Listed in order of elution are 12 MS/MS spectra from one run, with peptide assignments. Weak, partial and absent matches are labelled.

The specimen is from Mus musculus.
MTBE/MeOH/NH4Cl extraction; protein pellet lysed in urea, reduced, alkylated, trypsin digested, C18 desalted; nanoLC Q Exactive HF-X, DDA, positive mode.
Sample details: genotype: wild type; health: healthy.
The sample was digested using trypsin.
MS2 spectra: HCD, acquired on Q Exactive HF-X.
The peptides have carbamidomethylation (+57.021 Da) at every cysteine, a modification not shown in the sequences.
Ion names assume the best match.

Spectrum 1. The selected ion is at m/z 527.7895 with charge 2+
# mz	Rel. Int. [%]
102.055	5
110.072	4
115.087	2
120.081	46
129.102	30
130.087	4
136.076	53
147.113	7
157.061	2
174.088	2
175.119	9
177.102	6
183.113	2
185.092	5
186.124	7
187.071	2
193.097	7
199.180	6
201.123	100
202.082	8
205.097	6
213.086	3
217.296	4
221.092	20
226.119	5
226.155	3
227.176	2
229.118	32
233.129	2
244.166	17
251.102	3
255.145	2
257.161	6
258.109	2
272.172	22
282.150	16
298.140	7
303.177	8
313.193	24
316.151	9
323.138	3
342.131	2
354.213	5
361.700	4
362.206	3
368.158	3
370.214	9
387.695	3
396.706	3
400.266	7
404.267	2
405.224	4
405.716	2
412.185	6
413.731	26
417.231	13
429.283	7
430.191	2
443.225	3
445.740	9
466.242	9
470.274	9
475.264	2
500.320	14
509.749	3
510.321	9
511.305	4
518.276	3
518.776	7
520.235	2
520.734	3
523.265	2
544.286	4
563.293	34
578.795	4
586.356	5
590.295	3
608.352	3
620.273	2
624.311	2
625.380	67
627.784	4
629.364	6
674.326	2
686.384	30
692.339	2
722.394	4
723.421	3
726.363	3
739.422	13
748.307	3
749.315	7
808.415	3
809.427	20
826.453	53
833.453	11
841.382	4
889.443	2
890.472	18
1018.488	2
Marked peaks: [(175.12, "y1+"), (272.17, "y2+"), (400.27, "y3+"), (625.38, "y5+"), (313.19, "y5++"), (739.42, "y6+"), (370.21, "y6++"), (826.45, "y7+"), (413.73, "y7++"), (470.27, "y8++"), (229.12, "b2+"), (316.15, "b3+"), (430.19, "b4+"), (255.15, "y2-NH3+"), (608.35, "y5-NH3+"), (722.39, "y6-NH3+"), (361.70, "y6-NH3++"), (809.43, "y7-NH3+"), (298.14, "b3-H2O+"), (412.19, "b4-H2O+"), (201.12, "a2+"), (518.78, "precursor-H2O++"), (174.09, "internal-SN-CO"), (202.08, "internal-SN"), (226.12, "internal-PQ"), (226.16, "internal-KP"), (257.16, "internal-QK"), (354.21, "internal-PQK")]
Matches:
* DISNPQKPR, probability 0.99
Calculated mass: 1053.5567 Da

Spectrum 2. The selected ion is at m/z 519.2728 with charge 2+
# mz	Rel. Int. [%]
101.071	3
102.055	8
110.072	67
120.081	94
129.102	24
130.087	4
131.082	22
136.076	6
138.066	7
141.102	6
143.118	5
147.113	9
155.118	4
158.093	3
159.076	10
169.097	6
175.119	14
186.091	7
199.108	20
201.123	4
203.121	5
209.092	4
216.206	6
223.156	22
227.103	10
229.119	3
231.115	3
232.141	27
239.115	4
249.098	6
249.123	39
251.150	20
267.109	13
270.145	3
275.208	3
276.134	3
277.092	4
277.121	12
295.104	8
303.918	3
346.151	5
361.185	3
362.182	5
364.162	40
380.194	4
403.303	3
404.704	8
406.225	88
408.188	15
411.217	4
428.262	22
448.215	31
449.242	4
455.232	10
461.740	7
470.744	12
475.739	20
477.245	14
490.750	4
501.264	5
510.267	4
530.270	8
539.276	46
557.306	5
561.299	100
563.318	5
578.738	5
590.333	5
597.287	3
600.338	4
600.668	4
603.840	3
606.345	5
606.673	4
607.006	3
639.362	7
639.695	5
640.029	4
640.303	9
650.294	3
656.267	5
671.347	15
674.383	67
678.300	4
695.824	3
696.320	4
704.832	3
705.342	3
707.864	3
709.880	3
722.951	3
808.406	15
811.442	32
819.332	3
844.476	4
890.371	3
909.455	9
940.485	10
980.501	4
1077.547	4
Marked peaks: [(175.12, "y1+"), (232.14, "y2+"), (361.19, "y3+"), (448.22, "y4+"), (561.30, "y5+"), (674.38, "y6+"), (811.44, "y7+"), (406.23, "y7++"), (940.49, "y8+"), (470.74, "y8++"), (227.10, "b2+"), (364.16, "b3+"), (477.25, "b4+"), (590.33, "b5+"), (158.09, "y1-NH3+"), (461.74, "y8-H2O++"), (209.09, "b2-H2O+"), (346.15, "b3-H2O+"), (199.11, "a2+"), (510.27, "precursor-H2O++"), (201.12, "internal-IS"), (223.16, "internal-HI-CO"), (239.12, "internal-EH-CO"), (249.10, "internal-EH-H2O"), (251.15, "internal-HI"), (267.11, "internal-EH"), (362.18, "internal-EHI-H2O"), (380.19, "internal-EHI"), (102.06, "Imm-E"), (110.07, "Imm-H")]
Matches:
* PEHIISEGR, probability 0.99
Calculated mass: 1036.5302 Da; Species: Mus musculus

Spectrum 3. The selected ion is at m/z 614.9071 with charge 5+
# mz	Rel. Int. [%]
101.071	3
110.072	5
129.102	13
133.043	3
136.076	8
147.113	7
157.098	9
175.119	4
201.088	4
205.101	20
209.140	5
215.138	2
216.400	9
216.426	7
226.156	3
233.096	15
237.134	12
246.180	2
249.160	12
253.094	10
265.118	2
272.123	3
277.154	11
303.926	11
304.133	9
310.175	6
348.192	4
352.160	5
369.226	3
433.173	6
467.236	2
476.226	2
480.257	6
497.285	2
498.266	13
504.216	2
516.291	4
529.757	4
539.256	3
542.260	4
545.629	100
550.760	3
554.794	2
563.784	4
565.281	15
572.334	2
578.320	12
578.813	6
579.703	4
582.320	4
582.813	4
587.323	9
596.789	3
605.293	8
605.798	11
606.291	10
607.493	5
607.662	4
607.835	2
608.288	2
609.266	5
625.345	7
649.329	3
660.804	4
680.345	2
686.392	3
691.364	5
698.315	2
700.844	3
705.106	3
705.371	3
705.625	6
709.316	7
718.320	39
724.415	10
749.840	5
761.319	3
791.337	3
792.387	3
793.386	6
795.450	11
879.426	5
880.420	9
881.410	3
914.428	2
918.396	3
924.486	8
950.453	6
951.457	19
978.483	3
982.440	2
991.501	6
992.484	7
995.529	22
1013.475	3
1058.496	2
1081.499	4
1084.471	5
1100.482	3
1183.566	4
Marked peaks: [(175.12, "y1+"), (578.32, "y10++"), (691.36, "y12++"), (545.63, "y14+++"), (253.09, "b2+"), (352.16, "b3+"), (660.80, "b12++"), (718.32, "b13++"), (1183.57, "b21++"), (992.48, "y18-NH3++"), (709.32, "b13-H2O++"), (480.26, "internal-PRPE"), (101.07, "Imm-Q"), (110.07, "Imm-H")]
Matches:
* DHVFVRDEAGHGDPRPEPRPTQSVQSR selected as M+1, probability 0.75
* other, probability 0.25

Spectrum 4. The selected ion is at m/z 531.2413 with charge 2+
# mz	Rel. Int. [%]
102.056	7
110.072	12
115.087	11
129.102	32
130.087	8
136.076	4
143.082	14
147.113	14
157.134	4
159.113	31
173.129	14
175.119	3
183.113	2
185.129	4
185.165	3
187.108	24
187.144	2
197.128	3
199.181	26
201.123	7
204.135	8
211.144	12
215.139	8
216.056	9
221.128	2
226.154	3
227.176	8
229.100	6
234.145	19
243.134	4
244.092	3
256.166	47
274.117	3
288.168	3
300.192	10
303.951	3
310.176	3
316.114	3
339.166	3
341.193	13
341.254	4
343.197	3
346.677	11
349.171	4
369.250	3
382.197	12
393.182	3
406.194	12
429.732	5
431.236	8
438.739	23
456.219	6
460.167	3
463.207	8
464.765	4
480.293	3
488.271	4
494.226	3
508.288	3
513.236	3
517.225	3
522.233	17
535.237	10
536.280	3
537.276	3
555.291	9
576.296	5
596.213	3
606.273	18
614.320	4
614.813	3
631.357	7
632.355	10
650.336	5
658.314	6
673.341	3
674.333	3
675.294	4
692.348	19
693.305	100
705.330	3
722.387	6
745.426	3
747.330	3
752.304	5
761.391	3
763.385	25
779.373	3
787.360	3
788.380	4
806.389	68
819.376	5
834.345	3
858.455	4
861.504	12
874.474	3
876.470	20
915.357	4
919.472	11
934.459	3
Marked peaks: none
Matches: unknown

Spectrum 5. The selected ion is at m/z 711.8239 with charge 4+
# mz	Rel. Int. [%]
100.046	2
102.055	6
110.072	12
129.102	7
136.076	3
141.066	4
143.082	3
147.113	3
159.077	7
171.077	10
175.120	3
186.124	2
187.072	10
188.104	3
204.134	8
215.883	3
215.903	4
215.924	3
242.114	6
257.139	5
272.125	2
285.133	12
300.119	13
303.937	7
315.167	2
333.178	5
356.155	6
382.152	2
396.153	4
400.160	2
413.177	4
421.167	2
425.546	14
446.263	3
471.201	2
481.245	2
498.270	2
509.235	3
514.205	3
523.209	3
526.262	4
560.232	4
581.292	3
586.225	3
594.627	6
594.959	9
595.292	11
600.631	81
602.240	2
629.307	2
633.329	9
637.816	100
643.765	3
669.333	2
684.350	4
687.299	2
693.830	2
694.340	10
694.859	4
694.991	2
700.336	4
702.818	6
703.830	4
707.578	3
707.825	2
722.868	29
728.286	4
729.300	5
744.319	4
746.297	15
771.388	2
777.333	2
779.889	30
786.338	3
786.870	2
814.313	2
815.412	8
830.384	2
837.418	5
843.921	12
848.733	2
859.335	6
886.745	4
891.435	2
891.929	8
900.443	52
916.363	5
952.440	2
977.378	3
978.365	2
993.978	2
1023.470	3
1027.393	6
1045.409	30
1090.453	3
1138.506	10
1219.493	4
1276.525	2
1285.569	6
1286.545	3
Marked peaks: [(175.12, "y1+"), (581.29, "y12++"), (637.82, "y13++"), (425.55, "y13+++"), (722.87, "y15++"), (779.89, "y16++"), (815.41, "y17++"), (843.92, "y18++"), (900.44, "y19++"), (600.63, "y19+++"), (700.34, "y22+++"), (886.75, "y28+++"), (187.07, "b2+"), (602.24, "b6+"), (746.30, "b8+"), (916.36, "b10+"), (1045.41, "b11+"), (523.21, "b11++"), (643.77, "b14++"), (729.30, "b16++"), (629.31, "y13-NH3++"), (891.44, "y19-H2O++"), (891.93, "y19-NH3++"), (728.29, "b8-H2O+"), (421.17, "b9-H2O++"), (1027.39, "b11-H2O+"), (514.21, "b11-H2O++"), (159.08, "a2+"), (143.08, "internal-AA"), (171.08, "internal-P[+15.9949]G"), (186.12, "internal-GK"), (242.11, "internal-P[+15.9949]GA"), (300.12, "internal-P[+15.9949]GE"), (356.16, "internal-P[+15.9949]GAN"), (413.18, "internal-P[+15.9949]GANG"), (526.26, "internal-P[+15.9949]GANGL"), (102.06, "Imm-E")]
Matches:
* GEDGKDGSP[+15.9949]GEP[+15.9949]GANGLP[+15.9949]GAAGERGPSGFR, probability 0.40
* other, probability 0.60

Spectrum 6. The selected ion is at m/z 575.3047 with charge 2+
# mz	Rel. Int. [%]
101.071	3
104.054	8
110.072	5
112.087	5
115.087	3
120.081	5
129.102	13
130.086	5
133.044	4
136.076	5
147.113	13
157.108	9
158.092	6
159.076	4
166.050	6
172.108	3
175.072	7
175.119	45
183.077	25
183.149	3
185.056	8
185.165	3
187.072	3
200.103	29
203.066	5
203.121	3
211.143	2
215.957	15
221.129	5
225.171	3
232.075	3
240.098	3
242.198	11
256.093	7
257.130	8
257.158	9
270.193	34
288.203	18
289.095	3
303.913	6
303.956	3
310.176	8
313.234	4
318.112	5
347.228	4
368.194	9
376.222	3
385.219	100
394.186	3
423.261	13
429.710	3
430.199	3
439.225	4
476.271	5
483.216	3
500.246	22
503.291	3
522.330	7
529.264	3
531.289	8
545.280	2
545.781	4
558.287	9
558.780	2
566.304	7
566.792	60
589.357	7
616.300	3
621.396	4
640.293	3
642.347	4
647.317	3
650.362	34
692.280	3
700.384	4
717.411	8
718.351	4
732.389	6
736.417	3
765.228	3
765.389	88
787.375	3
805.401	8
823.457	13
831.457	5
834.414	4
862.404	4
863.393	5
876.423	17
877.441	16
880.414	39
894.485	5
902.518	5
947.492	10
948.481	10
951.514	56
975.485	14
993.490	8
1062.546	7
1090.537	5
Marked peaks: [(175.12, "y1+"), (503.29, "y5+"), (650.36, "y6+"), (765.39, "y7+"), (880.41, "y8+"), (993.49, "y9+"), (270.19, "b2+"), (385.22, "b3+"), (500.25, "b4+"), (647.32, "b5+"), (718.35, "b6+"), (876.42, "b8+"), (975.49, "b9+"), (157.11, "y1-H2O+"), (158.09, "y1-NH3+"), (257.16, "y2-NH3+"), (862.40, "y8-H2O+"), (863.39, "y8-NH3+"), (368.19, "b3-NH3+"), (483.22, "b4-NH3+"), (787.38, "b7-H2O+"), (394.19, "b7-H2O++"), (429.71, "b8-H2O++"), (430.20, "b8-NH3++"), (242.20, "a2+"), (947.49, "a9+"), (566.30, "precursor-H2O++"), (566.79, "precursor-NH3++"), (159.08, "internal-AS"), (112.09, "Imm-R-NH3"), (120.08, "Imm-F")]
Matches:
* RLN[+0.9840]DFASAVR, probability 0.99
Calculated mass: 1148.5938 Da; Species: Mus musculus

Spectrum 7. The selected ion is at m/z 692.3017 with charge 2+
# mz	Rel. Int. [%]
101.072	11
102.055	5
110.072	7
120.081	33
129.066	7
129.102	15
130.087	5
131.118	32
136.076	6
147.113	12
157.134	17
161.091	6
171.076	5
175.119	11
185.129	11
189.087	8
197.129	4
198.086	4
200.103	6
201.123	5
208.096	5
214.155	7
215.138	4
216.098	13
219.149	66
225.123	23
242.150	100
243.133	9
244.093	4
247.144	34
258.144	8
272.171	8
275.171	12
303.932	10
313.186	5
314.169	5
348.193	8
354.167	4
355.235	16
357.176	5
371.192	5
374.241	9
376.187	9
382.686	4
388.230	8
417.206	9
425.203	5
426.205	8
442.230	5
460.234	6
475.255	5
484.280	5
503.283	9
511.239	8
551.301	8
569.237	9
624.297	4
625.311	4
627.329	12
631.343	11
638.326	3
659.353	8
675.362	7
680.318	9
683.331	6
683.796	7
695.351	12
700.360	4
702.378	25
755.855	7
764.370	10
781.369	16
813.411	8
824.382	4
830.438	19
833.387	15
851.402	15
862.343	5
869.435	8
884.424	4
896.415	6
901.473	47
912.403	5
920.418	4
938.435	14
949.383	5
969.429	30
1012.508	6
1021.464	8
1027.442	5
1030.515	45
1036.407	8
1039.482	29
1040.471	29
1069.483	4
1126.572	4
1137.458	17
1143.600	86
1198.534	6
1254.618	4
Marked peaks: [(175.12, "y1+"), (388.23, "y4+"), (551.30, "y5+"), (638.33, "y6+"), (695.35, "y7+"), (862.34, "y8+"), (949.38, "y9+"), (1036.41, "y10+"), (1137.46, "y11+"), (569.24, "y11++"), (247.14, "b2+"), (348.19, "b3+"), (764.37, "y8-H3PO4+"), (382.69, "y8-H3PO4++"), (851.40, "y9-H3PO4+"), (426.21, "y9-H3PO4++"), (938.44, "y10-H3PO4+"), (1039.48, "y11-H3PO4+"), (417.21, "b4-H2O+"), (219.15, "a2+"), (683.80, "precursor-NH3++"), (120.08, "Imm-F"), (136.08, "Imm-Y")]
Matches:
* FVTSSS[+79.9663]GSYGGVR, probability 0.98
Calculated mass: 1382.5868 Da; Species: Mus musculus

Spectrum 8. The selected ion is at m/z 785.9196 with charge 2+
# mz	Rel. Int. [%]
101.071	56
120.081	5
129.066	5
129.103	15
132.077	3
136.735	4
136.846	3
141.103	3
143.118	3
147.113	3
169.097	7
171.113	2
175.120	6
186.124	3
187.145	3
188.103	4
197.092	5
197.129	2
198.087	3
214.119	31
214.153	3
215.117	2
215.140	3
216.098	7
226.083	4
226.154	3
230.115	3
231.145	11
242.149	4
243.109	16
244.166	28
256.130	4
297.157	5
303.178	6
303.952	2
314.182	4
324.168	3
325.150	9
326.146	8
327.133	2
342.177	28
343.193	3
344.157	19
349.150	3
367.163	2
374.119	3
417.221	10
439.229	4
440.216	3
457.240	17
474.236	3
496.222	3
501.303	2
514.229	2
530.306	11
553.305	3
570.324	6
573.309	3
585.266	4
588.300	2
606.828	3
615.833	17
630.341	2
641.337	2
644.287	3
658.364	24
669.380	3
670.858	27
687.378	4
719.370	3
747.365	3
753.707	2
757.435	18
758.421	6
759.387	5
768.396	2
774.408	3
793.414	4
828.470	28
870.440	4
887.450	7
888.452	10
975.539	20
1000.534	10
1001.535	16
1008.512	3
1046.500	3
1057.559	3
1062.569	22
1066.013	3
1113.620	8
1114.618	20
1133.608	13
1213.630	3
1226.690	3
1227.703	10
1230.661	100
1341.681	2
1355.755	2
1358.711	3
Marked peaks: [(147.11, "y1+"), (244.17, "y2+"), (501.30, "y5+"), (630.34, "y6+"), (759.39, "y7+"), (887.45, "y8+"), (1000.53, "y9+"), (1113.62, "y10+"), (1226.69, "y11+"), (216.10, "b2+"), (344.16, "b3+"), (457.24, "b4+"), (570.32, "b5+"), (129.10, "y1-H2O+"), (226.15, "y2-H2O+"), (198.09, "b2-H2O+"), (326.15, "b3-H2O+"), (327.13, "b3-NH3+"), (439.23, "b4-H2O+"), (440.22, "b4-NH3+"), (553.31, "b5-NH3+"), (188.10, "a2+"), (101.07, "Imm-Q"), (888.45, "y8+ isotope"), (1001.54, "y9+ isotope"), (1114.62, "y10+ isotope"), (1227.70, "y11+ isotope")]
Matches:
* NTQIIIQEESGIPK selected as M+1, probability 0.85
* other, probability 0.15
Calculated mass: 1568.8410 Da; Species: Mus musculus

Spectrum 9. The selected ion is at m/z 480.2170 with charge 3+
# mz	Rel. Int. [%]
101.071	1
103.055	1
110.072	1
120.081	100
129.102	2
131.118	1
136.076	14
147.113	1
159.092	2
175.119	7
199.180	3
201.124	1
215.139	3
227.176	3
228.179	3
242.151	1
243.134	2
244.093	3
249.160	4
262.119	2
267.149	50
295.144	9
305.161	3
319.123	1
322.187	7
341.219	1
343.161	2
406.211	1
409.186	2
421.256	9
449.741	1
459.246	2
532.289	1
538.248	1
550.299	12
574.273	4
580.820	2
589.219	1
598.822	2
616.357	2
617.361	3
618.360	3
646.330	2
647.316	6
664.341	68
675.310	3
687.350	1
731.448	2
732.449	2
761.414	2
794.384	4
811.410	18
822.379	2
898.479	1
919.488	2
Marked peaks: [(175.12, "y1+"), (459.25, "y3+"), (574.27, "y4+"), (687.35, "y5+"), (589.22, "b4+"), (538.25, "y8-NH3++"), (319.12, "a2+"), (101.07, "Imm-Q"), (110.07, "Imm-H"), (120.08, "Imm-F"), (136.08, "Imm-Y"), (159.09, "Imm-W")]
Matches:
* CWQNYLDFHR, probability 0.65
* other, probability 0.35

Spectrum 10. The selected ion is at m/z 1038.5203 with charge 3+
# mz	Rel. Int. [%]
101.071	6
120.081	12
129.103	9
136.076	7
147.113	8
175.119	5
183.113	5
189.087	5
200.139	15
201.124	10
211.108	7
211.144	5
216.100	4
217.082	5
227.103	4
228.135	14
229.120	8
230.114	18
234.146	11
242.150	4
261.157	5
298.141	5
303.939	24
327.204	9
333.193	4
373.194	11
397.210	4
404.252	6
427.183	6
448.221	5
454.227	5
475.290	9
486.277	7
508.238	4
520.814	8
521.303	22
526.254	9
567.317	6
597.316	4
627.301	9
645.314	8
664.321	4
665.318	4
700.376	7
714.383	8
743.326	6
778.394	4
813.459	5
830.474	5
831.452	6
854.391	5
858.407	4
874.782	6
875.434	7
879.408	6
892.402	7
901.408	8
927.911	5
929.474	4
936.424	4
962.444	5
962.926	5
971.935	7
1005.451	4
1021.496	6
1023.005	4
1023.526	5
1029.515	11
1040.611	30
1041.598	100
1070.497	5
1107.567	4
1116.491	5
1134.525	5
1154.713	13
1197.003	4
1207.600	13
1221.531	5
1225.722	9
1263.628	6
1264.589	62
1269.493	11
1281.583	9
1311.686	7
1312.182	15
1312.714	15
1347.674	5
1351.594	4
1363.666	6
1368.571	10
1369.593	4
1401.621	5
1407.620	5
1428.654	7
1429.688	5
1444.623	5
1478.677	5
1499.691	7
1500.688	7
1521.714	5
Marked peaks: [(147.11, "y1+"), (234.15, "y2+"), (404.25, "y4+"), (475.29, "y5+"), (1041.60, "y10+"), (521.30, "y10++"), (1225.72, "y12+"), (229.12, "b2+"), (645.31, "b6+"), (1281.58, "b11+"), (1428.65, "b12+"), (1499.69, "b13+"), (901.41, "b16++"), (129.10, "y1-H2O+"), (211.11, "b2-H2O+"), (427.18, "b4-H2O+"), (526.25, "b5-H2O+"), (627.30, "b6-H2O+"), (892.40, "b16-H2O++"), (971.94, "b18-NH3++"), (201.12, "a2+"), (242.15, "internal-AAV"), (567.32, "internal-PIN[+0.9840]QI"), (101.07, "Imm-Q"), (120.08, "Imm-F"), (1500.69, "b13+ isotope")]
Matches:
* EVESVTPEHCIFASNTSALPIN[+0.9840]QIAAVSK, probability 0.75
* EVESVTPEHCIFASNTSALPINQ[+0.9840]IAAVSK, probability 0.10
Localization is not certain.
Species: Mus musculus

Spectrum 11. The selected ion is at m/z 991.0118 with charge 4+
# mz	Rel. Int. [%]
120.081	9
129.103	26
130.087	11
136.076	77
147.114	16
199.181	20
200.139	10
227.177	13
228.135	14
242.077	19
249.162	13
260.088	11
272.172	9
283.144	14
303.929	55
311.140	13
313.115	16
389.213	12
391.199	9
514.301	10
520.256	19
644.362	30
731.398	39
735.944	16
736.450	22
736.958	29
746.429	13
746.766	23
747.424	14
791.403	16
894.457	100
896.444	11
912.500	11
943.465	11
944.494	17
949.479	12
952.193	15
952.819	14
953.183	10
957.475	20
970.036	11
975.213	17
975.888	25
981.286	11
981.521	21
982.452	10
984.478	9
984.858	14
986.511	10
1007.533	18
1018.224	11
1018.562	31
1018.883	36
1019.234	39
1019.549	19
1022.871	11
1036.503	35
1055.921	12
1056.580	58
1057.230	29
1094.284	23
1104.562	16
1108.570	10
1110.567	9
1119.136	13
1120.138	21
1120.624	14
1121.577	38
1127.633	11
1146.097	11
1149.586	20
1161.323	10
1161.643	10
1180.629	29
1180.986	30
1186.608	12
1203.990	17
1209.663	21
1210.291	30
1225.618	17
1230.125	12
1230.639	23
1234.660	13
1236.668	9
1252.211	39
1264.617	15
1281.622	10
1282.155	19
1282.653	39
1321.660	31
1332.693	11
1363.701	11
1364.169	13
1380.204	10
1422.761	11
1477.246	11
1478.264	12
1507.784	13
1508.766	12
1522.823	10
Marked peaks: [(147.11, "y1+"), (644.36, "y6+"), (731.40, "y7+"), (894.46, "y8+"), (1007.53, "y9+"), (1121.58, "y10+"), (1234.66, "y11+"), (227.18, "b2+"), (1281.62, "b11+"), (1507.78, "b13+"), (1225.62, "b21++"), (1282.16, "b22++"), (1363.70, "b23++"), (1477.25, "b25++"), (1022.87, "b26+++"), (129.10, "y1-H2O+"), (130.09, "y1-NH3+"), (1104.56, "y10-NH3+"), (199.18, "a2+"), (986.51, "precursor-NH3++++"), (391.20, "internal-YLN"), (120.08, "Imm-F"), (136.08, "Imm-Y"), (1282.65, "b22++ isotope")]
Matches:
* ILSDMFSTEKEILPLKISEDCLYLNIYSPADLTK selected as M+1, probability 0.90
Calculated mass: 3959.0199 Da; Species: Mus musculus

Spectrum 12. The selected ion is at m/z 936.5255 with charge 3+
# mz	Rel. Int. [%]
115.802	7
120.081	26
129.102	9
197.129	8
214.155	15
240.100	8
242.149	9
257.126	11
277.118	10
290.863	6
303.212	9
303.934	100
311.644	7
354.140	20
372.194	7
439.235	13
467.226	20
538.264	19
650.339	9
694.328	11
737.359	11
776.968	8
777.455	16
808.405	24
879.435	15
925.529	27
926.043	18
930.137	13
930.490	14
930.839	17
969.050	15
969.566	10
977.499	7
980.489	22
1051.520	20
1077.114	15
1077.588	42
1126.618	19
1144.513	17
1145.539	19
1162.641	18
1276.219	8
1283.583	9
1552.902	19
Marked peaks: [(303.21, "y2+"), (1552.90, "y14+"), (776.97, "y14++"), (925.53, "y17++"), (969.05, "y18++"), (1077.11, "y20++"), (1126.62, "y21++"), (257.13, "b2+"), (129.10, "y1-H2O+"), (240.10, "b2-NH3+"), (354.14, "b3-NH3+"), (467.23, "b4-NH3+"), (538.26, "b5-NH3+"), (930.49, "precursor-NH3+++")]
Matches:
* QQNLAVSESPVTPSALAELLNLLDRK selected as M+1, probability 0.85
* other, probability 0.15
Calculated mass: 2805.5236 Da; Species: Mus musculus